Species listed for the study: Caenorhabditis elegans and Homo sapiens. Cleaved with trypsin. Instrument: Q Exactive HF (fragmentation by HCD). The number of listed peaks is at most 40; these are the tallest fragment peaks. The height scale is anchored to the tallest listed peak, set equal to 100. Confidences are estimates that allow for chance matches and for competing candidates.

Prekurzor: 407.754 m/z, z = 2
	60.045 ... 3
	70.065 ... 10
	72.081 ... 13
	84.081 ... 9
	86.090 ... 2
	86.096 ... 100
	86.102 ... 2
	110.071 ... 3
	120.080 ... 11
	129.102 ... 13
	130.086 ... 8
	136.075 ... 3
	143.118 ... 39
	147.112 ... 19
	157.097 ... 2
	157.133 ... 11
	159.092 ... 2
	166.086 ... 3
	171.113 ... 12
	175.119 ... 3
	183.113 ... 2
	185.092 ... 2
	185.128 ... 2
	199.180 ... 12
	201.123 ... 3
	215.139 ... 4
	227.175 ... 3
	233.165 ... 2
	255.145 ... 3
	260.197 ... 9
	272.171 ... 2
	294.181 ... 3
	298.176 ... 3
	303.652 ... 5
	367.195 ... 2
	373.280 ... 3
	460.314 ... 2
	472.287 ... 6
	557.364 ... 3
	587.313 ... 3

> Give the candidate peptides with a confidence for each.
* GLSPSLLK | 99%

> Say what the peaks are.
imm. S at 60.045, imm. P at 70.065, imm. K-NH3 at 84.081, imm. L/I at 86.096, y1-H2O at 129.102, y1-NH3 at 130.086, a2 at 143.118, y1 at 147.112, internal SP-CO at 157.097, b2 at 171.113, internal LS-H2O at 183.113, internal SP at 185.092, internal LL-CO at 199.180, internal LS at 201.123, internal LL at 227.175, y2 at 260.197, internal LSP at 298.176, y3 at 373.280, y4 at 460.314, y5 at 557.364

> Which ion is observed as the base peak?
The peak at m/z 86.096 is imm. L/I: the immonium ion of leucine or isoleucine.

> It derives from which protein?
Mitochondrial thiamine pyrophosphate carrier (SLC25A19, Q9HC21, Homo sapiens), residues 284 to 291.

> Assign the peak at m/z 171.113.
m/z 171.113 is labelled b2, which refers to the first 2 residues (GL), charge 1+.

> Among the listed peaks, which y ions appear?
y1, y2, y3, y4 and y5.